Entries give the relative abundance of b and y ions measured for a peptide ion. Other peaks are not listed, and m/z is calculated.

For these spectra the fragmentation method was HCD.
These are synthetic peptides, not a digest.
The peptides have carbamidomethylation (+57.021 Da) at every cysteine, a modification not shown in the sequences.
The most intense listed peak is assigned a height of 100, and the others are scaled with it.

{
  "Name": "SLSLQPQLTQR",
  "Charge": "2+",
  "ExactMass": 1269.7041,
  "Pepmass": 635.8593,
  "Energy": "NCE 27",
  "ions": [[175.119, 1, "y1"], [201.123, 16, "b2"], [288.155, 12, "b3"], [303.178, 2, "y2"], [371.714, 5, "y6++"], [401.239, 5, "b4"], [404.225, 4, "y3"], [435.743, 2, "y7++"], [517.309, 2, "y4"], [529.298, 5, "b5"], [535.801, 1, "y9++"], [645.368, 2, "y5"], [742.421, 100, "y6"], [870.479, 17, "y7"], [983.563, 4, "y8"], [1070.595, 10, "y9"]]
}

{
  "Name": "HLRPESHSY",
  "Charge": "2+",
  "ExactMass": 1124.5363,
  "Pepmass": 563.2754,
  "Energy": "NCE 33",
  "ions": [[182.081, 23, "y1"], [251.150, 26, "b2"], [269.113, 35, "y2"], [407.251, 15, "b3"], [429.222, 88, "b7++"], [472.738, 100, "b8++"], [633.347, 18, "b5"], [720.379, 31, "b6"], [857.438, 23, "b7"], [875.401, 22, "y7"], [988.485, 23, "y8"]]
}

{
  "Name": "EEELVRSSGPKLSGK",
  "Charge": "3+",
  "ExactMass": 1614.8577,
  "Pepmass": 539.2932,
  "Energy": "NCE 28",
  "ions": [[147.113, 11, "y1"], [204.134, 6, "y2"], [259.092, 26, "b2"], [291.166, 10, "y3"], [315.203, 12, "y6++"], [343.713, 8, "y7++"], [387.229, 2, "y8++"], [388.135, 7, "b3"], [404.250, 8, "y4"], [430.745, 3, "y9++"], [501.219, 2, "b4"], [508.796, 38, "y10++"], [532.345, 3, "y5"], [558.330, 63, "y11++"], [614.872, 50, "y12++"], [629.398, 5, "y6"], [663.357, 1, "b12++"], [679.394, 100, "y13++"], [686.420, 6, "y7"], [706.873, 1, "b13++"], [735.383, 21, "b14++"], [743.915, 19, "y14++"], [773.452, 2, "y8"], [860.484, 2, "y9"], [987.474, 1, "b9"]]
}